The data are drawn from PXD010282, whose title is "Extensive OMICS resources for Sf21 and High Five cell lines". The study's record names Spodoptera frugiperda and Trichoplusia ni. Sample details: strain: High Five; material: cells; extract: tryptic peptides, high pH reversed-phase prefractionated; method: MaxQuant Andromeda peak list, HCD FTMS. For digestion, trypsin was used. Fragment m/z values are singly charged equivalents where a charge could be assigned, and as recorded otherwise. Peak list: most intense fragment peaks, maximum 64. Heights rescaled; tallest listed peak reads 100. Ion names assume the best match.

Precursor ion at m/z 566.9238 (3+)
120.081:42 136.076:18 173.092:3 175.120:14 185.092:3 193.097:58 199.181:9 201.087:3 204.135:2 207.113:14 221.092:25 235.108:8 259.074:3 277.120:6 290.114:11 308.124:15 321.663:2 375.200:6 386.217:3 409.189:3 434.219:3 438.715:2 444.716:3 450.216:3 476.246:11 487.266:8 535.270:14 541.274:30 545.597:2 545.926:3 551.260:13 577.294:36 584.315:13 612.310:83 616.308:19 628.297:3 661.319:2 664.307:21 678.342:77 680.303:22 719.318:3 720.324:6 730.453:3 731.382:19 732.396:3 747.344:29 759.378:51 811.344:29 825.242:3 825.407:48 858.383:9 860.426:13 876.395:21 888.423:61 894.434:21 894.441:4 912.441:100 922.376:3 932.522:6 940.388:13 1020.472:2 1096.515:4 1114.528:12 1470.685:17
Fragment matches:
y1	175.120
y3	450.216
y4	551.260
y5	680.303
y6	811.344
y7	940.388
b5	541.274
b6	612.310
b7	759.378
b8	888.423
b8 2+	444.716
y3-CH4SO	386.217
y4-CH4SO	487.266
y5-CH4SO	616.308
y6-CH4SO	747.344
y7-CH4SO	876.395
y7-H2O	922.376
a6	584.315
a7	731.382
a8	860.426
immonium F	120.081
Candidates:
* RPASEAFEMETQM(ox)R [uncertain]
* RPASEAFEM(ox)ETQMR [uncertain]
Protein: CD2 antigen cytoplasmic tail-binding protein 2 homolog (LOC113496514, A0A7E5VT85) | Neutral mass: 1697.750 Da